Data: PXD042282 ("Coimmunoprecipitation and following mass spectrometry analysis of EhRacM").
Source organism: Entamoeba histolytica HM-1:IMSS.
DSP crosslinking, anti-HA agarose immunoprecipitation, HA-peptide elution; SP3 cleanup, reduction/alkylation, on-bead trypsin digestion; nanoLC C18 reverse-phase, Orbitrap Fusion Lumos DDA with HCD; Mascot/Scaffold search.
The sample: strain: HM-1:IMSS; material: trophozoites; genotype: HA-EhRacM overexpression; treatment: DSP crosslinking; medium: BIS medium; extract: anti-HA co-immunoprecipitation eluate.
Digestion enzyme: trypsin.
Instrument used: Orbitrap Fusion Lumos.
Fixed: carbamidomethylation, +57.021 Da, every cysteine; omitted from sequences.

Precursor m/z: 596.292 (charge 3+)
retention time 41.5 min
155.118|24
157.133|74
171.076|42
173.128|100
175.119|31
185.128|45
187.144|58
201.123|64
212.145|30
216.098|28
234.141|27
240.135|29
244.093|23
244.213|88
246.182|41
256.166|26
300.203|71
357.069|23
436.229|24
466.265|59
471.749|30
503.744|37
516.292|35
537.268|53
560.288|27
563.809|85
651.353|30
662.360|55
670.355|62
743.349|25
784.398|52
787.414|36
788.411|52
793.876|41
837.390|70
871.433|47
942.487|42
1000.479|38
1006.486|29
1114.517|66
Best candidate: LSTNEKNESNGFGYVK (confidence 0.99)
Modified residues: none
Chemical formula: C77H119N21O28
Theoretical neutral mass: 1785.8533 Da
Explained intensity: 37%
Cleavages seen: 10 of 15
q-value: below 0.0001
Observed mass: 1785.854 Da
Order taken from the database: N4-K6, G11-F12, G13-Y14, V15-K16
Interpreted peaks:
155.118|24 none
157.133|74 none
171.076|42 none
173.128|100 a2
175.119|31 none
185.128|45 none
187.144|58 none
201.123|64 b2
212.145|30 none
216.098|28 none
234.141|27 none
240.135|29 none
244.093|23 none
244.213|88 none
246.182|41 y2
256.166|26 none
300.203|71 none
357.069|23 none
436.229|24 none
466.265|59 y4
471.749|30 none
503.744|37 none
516.292|35 none
537.268|53 none
560.288|27 none
563.809|85 none
651.353|30 none
662.360|55 none
670.355|62 y6
743.349|25 y13++
784.398|52 y7
787.414|36 none
788.411|52 none
793.876|41 y14++
837.390|70 y15++
871.433|47 y8
942.487|42 none
1000.479|38 y9
1006.486|29 none
1114.517|66 y10